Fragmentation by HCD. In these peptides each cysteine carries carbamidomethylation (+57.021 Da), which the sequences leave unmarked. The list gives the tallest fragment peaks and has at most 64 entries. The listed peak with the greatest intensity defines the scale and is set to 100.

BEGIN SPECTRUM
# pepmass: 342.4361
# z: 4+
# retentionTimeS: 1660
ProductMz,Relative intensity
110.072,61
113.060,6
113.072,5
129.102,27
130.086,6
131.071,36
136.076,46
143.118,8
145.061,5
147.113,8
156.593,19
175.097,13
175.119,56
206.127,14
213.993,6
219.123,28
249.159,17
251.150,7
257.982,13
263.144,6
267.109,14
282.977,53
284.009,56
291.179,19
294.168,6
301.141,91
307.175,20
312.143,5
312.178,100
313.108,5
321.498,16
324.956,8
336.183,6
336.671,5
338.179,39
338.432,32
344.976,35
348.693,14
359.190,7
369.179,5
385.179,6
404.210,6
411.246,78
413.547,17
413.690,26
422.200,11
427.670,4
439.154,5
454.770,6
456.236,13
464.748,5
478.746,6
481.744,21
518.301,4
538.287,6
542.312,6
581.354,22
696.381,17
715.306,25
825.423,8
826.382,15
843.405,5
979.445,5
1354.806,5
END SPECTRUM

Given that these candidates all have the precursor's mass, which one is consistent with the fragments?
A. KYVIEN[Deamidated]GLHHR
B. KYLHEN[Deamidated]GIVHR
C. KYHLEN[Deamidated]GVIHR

It is B, KYLHEN[Deamidated]GIVHR. The matched b and y ions number 6 for A, 20 for B and 15 for C.

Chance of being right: 99%
Fragment ions: Imm-H 110.07 | Imm-Y 136.08 | y2²⁺ 156.59 | y1 175.12 | y3²⁺ 206.13 | internal LH 251.15 | b4-NH3²⁺ 263.14 | internal HE 267.11 | y5²⁺ 291.18 | y2-H2O 294.17 | y2 312.18 | y8³⁺ 321.50 | b5²⁺ 336.18 | parent-NH3⁴⁺ 338.18 | parent-NH3⁴⁺ iso1 338.43 | y6²⁺ 348.69 | y9³⁺ 359.19 | b6-NH3²⁺ 385.18 | y7-H2O²⁺ 404.21 | y3 411.25 | y10³⁺ 413.55 | b7-NH3²⁺ 413.69 | b7²⁺ 422.20 | b8²⁺ 478.75 | y8²⁺ 481.74 | y9²⁺ 538.29 | b4 542.31 | y5 581.35 | y6 696.38 | y7 825.42 | b7 843.41